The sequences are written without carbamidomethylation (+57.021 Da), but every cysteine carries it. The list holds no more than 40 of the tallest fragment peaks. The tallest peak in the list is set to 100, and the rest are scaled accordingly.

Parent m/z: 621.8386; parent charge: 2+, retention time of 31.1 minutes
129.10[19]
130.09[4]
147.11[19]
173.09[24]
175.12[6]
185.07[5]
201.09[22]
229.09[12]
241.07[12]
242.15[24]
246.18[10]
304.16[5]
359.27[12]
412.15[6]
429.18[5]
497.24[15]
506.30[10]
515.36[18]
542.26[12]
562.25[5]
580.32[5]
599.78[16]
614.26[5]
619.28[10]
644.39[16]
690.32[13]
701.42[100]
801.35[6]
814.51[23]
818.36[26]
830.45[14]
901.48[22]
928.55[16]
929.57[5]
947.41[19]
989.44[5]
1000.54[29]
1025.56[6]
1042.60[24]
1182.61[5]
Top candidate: AENNLGEGVIVK (confidence 99%)
Molecular formula: C53H91N15O19
Calculated monoisotopic mass: 1241.6616 Da
Error: +0.9 ppm
Backbone bonds with an ion: 9 of 11
Measured neutral mass: 1241.663 Da
Order taken from the database: A1-E2, G8-V9
Peak labels:
y1-H2O 129.10
y1-NH3 130.09
y1 147.11
a2 173.09
b2 201.09
int. NN 229.09
y2 246.18
y3 359.27
b4-NH3 412.15
b4 429.18
y5 515.36
b5 542.26
y6 644.39
y7 701.42
y8 814.51
y9 928.55
y10-NH3 1025.56
y10 1042.60

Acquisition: The sample was sourced from Homo sapiens. Note that fragmentation was by HCD.